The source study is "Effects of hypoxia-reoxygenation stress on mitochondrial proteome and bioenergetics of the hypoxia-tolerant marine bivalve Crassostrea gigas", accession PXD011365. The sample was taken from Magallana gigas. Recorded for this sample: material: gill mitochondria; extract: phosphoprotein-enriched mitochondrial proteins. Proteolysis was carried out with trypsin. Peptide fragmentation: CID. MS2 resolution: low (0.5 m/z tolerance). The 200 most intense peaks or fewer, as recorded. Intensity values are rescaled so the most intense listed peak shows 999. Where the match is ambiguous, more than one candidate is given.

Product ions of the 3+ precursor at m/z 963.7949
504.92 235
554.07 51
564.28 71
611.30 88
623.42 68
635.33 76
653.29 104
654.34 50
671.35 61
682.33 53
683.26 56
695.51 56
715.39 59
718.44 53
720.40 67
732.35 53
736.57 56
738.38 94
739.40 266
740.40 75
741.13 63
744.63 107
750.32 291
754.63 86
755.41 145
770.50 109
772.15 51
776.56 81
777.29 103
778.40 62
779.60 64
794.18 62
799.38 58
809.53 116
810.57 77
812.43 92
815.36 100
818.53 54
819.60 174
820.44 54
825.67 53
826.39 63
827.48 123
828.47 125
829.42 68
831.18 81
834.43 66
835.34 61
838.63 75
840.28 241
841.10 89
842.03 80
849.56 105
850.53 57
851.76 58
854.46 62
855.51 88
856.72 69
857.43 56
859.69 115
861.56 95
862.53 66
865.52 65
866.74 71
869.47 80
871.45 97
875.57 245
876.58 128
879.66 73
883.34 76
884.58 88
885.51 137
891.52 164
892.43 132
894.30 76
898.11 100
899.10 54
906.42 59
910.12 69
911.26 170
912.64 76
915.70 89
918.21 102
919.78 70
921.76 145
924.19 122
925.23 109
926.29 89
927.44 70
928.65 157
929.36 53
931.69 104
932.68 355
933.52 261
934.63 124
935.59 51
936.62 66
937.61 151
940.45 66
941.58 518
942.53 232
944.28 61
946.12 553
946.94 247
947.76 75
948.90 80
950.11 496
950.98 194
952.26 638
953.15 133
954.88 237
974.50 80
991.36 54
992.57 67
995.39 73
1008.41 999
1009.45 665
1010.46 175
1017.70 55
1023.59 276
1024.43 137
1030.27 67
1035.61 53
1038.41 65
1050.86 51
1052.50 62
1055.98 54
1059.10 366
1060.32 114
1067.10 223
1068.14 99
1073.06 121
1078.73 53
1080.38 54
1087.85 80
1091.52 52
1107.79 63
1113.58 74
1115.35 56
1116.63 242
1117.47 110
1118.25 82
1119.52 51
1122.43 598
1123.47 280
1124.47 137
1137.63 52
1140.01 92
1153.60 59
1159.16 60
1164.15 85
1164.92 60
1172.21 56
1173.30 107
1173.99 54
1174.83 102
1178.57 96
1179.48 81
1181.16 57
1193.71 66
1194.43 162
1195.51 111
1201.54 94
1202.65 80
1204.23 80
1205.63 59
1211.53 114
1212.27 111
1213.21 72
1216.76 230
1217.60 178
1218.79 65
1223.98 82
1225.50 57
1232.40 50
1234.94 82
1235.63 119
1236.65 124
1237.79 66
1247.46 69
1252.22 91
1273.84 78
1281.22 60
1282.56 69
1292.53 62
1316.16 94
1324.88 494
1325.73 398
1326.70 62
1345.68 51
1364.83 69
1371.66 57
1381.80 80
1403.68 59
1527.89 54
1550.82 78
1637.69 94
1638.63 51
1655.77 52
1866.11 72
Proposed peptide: QLSESLDAFGYKWEINPGDGAFYGPK (confidence 0.99)
Monoisotopic mass: 2888.3657 Da
Precursor error: -1.0 ppm
Measured neutral mass: 2888.363 Da
Stretches of unproven order: Q1-L2, S3-E4, G10-Y11, W13-E14, G18-D19, F22-K26
Marked peaks:
| m/z | ion |
|---|---|
| 611.30 | y5 |
| 682.33 | y6 +A |
| 739.40 | y7 +G |
| 911.26 | y9 +GD |
| 1008.41 | y10 +P |
| 504.92 | y10^2+ |
| 1122.43 | y11 +N |
| 1235.63 | y12 +I |
| 1550.82 | y14 +WE |
| 950.11 | y17^2+ +GYK |
| 1023.59 | y18^2+ +F |
| 1059.10 | y19^2+ +A |
| 1116.63 | y20^2+ +D |
| 1173.30 | y21^2+ +L |
| 1216.76 | y22^2+ +S |
| 1324.88 | y24^2+ +SE |
| 1211.53 | b11 |
| 884.58 | b15^2+ |
| 941.58 | b16^2+ +N |
| 1140.01 | b21^2+ |
| 826.39 | b8-H2O |
| 932.68 | b16-H2O^2+ |
| 1067.10 | b19-H2O^2+ |
| 740.40 | y7 iso1 |
| 1009.45 | y10 iso1 |
| 1123.47 | y11 iso1 |